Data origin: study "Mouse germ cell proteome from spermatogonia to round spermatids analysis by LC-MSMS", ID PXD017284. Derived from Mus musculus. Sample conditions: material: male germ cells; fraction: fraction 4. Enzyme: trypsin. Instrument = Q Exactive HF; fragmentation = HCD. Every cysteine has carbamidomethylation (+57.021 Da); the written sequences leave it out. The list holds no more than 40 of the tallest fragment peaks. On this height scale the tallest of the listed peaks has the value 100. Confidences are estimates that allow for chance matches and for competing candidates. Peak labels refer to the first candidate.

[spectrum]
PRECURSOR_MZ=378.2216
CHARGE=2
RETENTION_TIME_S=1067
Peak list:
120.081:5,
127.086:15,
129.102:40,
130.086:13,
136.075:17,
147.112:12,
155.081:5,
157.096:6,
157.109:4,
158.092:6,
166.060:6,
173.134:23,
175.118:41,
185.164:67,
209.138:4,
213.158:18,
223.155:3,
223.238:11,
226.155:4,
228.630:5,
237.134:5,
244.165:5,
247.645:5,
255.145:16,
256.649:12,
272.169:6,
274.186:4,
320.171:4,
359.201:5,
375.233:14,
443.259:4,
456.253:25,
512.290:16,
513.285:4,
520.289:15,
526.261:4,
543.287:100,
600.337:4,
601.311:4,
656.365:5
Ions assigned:
| m/z | ion |
|---|---|
| 175.118 | y1 +R |
| 272.169 | y2 +P |
| 359.201 | y3 +S |
| 456.253 | y4 +P |
| 228.630 | y4^2+ |
| 543.287 | y5 +S |
| 656.365 | y6 +I |
| 213.158 | b2 +VI |
| 157.109 | y1-H2O |
| 158.092 | y1-NH3 |
| 255.145 | y2-NH3 |
| 526.261 | y5-NH3 |
| 320.171 | y6-NH3^2+ |
| 185.164 | a2 |
Assignment: VISPSPR (99%)
Elemental formula: C33H58N10O10 | Calculated mass: 754.4337 Da | Error: -6.7 ppm | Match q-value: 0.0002 | Observed mass: 754.429 Da | Residues whose order the peaks leave open: none